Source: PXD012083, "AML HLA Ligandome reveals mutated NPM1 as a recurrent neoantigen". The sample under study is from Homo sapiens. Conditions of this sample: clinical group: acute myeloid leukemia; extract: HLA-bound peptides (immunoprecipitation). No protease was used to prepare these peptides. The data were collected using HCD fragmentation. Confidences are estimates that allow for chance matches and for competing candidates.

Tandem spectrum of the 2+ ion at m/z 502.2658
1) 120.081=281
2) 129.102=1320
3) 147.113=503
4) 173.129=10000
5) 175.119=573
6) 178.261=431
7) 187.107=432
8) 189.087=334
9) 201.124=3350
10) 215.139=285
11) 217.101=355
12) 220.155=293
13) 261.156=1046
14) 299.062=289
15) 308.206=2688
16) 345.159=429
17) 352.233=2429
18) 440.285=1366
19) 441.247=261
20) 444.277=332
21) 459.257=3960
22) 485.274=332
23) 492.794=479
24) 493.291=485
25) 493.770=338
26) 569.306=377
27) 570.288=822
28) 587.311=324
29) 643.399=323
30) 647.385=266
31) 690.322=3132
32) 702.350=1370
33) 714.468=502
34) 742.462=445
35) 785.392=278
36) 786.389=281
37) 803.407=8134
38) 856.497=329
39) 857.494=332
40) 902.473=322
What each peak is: y1 at 147.113, y3 at 261.156, y5 at 459.257, y6 at 587.311, y7 at 690.322, y8 at 803.407, y9 at 902.473, b2 at 201.124, y1-H2O at 129.102, y2-NH3 at 187.107, y5-H2O at 441.247, y6-H2O at 569.306, y6-NH3 at 570.288, y8-H2O at 785.392, y8-NH3 at 786.389, a2 at 173.129, internal LC at 217.101, internal LCQ at 345.159
First choice: TVLCQPTGGK (almost certain)
Modified residues: none
Molecular formula: C42H74N12O14S
Precursor error: +0.2 ppm
Matched intensity: 71%
Backbone bonds with an ion: 7 of 9
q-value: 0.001